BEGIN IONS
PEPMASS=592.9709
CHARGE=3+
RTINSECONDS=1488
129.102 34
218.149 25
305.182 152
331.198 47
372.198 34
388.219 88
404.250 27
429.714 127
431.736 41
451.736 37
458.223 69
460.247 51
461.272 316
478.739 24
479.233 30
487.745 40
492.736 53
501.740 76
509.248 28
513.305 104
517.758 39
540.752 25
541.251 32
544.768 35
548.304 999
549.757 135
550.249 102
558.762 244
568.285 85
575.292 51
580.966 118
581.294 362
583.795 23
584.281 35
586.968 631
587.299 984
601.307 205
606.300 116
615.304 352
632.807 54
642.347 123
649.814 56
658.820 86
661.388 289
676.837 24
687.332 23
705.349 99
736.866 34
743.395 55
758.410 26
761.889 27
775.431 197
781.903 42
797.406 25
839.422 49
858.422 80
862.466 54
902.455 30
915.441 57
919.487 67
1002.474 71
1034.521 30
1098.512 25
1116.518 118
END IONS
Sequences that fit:
- VDKGIETDGSNLSGVSAK: secure, 99%
Elemental formula: C73H125N21O30
Monoisotopic mass: 1775.8901 Da
Error: +0.4 ppm
Explained intensity: 85%
Bonds covered: 14 of 17
Measured neutral mass: 1775.891 Da
Fragment assignments: 218.149 [y2] | 305.182 [y3] | 404.250 [y4] | 461.272 [y5] | 548.304 [y6] | 661.388 [y7] | 331.198 [y7^2+] | 775.431 [y8] | 388.219 [y8^2+] | 862.466 [y9] | 431.736 [y9^2+] | 919.487 [y10] | 460.247 [y10^2+] | 1034.521 [y11] | 517.758 [y11^2+] | 568.285 [y12^2+] | 632.807 [y13^2+] | 781.903 [y16^2+] | 839.422 [y17^2+] | 513.305 [b5] | 642.347 [b6] | 743.395 [b7] | 372.198 [b7^2+] | 858.422 [b8] | 429.714 [b8^2+] | 915.441 [b9] | 458.223 [b9^2+] | 1002.474 [b10] | 501.740 [b10^2+] | 1116.518 [b11] | 558.762 [b11^2+] | 615.304 [b12^2+] | 658.820 [b13^2+] | 687.332 [b14^2+] | 736.866 [b15^2+] | 129.102 [y1-H2O] | 758.410 [y8-NH3] | 902.455 [y10-NH3] | 451.736 [y10-NH3^2+] | 509.248 [y11-NH3^2+] | 492.736 [b10-H2O^2+] | 1098.512 [b11-H2O] | 549.757 [b11-H2O^2+] | 550.249 [b11-NH3^2+] | 606.300 [b12-H2O^2+] | 649.814 [b13-H2O^2+] | 586.968 [precursor-H2O^3+] | 587.299 [precursor-NH3^3+]

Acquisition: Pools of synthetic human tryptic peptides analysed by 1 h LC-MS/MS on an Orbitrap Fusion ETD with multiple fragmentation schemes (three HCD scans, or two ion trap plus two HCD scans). Which fragmentation method? HCD. The sample consists of synthetic peptides.